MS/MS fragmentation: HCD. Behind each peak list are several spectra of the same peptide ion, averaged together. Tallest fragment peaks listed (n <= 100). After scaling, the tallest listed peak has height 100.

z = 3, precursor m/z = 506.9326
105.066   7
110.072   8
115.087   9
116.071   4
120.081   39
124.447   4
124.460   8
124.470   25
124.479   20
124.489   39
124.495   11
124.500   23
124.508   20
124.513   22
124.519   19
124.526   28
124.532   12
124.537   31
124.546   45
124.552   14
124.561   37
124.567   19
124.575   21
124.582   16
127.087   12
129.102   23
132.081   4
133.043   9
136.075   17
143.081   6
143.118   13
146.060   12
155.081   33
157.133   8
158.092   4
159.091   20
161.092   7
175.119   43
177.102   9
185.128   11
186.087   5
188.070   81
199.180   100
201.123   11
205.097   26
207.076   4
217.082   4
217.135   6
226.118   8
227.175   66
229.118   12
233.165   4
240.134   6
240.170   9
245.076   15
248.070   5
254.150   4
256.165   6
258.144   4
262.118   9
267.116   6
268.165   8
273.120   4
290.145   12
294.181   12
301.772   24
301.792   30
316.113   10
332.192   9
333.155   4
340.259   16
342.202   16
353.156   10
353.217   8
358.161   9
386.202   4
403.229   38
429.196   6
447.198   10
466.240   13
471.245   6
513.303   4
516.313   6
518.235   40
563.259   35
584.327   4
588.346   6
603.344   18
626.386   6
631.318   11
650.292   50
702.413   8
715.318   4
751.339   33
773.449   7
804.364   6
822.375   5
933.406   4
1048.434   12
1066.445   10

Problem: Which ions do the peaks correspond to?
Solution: 175.12 -> y1 +R | 290.15 -> y2 +D | 403.23 -> y3 +L | 563.26 -> y4 +C[Carbamidomethyl] | 650.29 -> y5 +S | 751.34 -> y6 +T | 822.38 -> y7 +A | 1066.45 -> y9 +DE | 227.18 -> b2 +IL | 340.26 -> b3 +L | 158.09 -> y1-NH3 | 273.12 -> y2-NH3 | 386.20 -> y3-NH3 | 804.36 -> y7-H2O | 933.41 -> y8-H2O | 1048.43 -> y9-H2O | 199.18 -> a2 | 316.11 -> DEA internal | 342.20 -> LLD internal | 358.16 -> LDE internal | 429.20 -> LDEA internal | 471.25 -> LLDE internal | 133.04 -> imm C(cam)

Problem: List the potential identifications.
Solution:
* ILLLDEATSC[Carbamidomethyl]LDR: 99%

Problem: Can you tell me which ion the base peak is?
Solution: It is a2 at m/z 199.180: the first 2 residues (IL), charge 1+, minus CO.

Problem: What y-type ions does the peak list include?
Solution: y1, y2, y3, y4, y5, y6, y7 and y9.